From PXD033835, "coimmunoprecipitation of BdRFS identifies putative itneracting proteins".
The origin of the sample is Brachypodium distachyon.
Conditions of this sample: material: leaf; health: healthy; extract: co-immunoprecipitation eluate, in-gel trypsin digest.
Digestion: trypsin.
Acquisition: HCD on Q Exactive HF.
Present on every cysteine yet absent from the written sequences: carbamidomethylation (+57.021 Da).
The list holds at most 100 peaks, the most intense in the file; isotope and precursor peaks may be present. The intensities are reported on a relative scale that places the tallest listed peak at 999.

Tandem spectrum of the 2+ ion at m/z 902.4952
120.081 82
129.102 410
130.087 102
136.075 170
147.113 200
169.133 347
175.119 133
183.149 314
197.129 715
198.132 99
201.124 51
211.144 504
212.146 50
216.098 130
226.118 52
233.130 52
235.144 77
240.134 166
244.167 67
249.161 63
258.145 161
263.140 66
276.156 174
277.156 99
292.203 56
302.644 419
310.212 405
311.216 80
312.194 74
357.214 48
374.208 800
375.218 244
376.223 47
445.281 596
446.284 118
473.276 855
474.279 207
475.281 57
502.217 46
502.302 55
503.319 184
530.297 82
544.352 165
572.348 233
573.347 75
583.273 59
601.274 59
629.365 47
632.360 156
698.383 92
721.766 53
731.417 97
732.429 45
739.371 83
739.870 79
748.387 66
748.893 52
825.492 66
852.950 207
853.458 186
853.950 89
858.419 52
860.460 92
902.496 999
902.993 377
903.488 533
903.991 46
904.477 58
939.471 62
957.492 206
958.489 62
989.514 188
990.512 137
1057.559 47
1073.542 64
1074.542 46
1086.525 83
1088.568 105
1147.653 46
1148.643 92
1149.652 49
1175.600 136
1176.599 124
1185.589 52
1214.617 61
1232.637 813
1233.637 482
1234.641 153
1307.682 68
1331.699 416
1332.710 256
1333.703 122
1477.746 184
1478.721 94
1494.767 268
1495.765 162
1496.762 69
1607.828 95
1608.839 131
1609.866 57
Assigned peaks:
y1 +K 147.11
y2 +E 276.16
y3 +V 375.22
y4 +K 503.32
y5 +E 632.36
y6 +V 731.42
y7 +E 860.46
y8 +E 989.51
y9 +V 1088.57
y10 +S 1175.60
y11 +G 1232.64
y12 +V 1331.70
y13 +Y 1494.77
y14 +L 1607.83
y15(2+) +P 852.95
b2 +VP 197.13
b3 +L 310.21
b4 +Y 473.28
b5 +V 572.35
b6 +G 629.37
b10 1073.54
y1-18 129.10
y1-17 130.09
y2-18 258.15
y3-18 357.21
y11-18 1214.62
y13-17 1477.75
y13-17(2+) 739.37
b3-18 292.20
b7-18 698.38
a2 169.13
a4 445.28
a5 544.35
PL-28 internal 183.15
PL internal 211.14
YV-28 internal 235.14
LY-28 internal 249.16
YV internal 263.14
LY internal 277.16
PLY internal 374.21
LYV internal 376.22
PLYVG internal 530.30
immonium Y 136.08
b2 iso1 198.13
PL internal iso1 212.15
b3 iso1 311.22
a4 iso1 446.28
b4 iso1 474.28
b4 iso2 475.28
b5 iso1 573.35
y13-17(2+) iso1 739.87
y15(2+) iso1 853.46
y8 iso1 990.51
b10 iso1 1074.54
y10 iso1 1176.60
y11 iso1 1233.64
y11 iso2 1234.64
y12 iso1 1332.71
y12 iso2 1333.70
y13 iso1 1495.77
y13 iso2 1496.76
y14 iso1 1608.84
Best hit: VPLYVGSVEEVEKVEK (99%)
PTMs: none | Calculated monoisotopic mass: 1802.9666 Da | Precursor mass error: +5.1 ppm | Intensity explained: 73% | Bonds covered: 15 of 15 | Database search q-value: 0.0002 | Species: Brachypodium distachyon | Order taken from the database: none